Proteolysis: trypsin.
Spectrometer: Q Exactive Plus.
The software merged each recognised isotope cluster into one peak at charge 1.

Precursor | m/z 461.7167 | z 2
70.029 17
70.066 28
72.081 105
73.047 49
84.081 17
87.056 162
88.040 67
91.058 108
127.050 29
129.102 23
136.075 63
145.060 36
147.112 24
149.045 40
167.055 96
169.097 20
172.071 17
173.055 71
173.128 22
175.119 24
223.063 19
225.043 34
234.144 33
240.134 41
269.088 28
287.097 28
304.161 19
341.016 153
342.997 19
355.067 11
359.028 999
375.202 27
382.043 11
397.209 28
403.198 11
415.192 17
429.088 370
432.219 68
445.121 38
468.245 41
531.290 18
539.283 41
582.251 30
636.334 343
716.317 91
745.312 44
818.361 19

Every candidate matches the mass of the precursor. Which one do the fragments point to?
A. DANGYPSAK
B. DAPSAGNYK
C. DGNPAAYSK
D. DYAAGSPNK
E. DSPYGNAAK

(C)
Per candidate, the matched b and y ions number 1 for A, 1 for B, 8 for C, 1 for D and 1 for E.

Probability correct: 0.99
Assignments:
ion	m/z
P immonium	70.066
K-17 immonium	84.081
N immonium	87.056
a1	88.040
y1-18	129.102
Y immonium	136.075
a2	145.060
y1	147.112
b2	173.055
y2	234.144
int. PAA	240.134
b3-18	269.088
b3	287.097
y3	397.209
int. PAAY	403.198
y4	468.245
y5	539.283
y6	636.334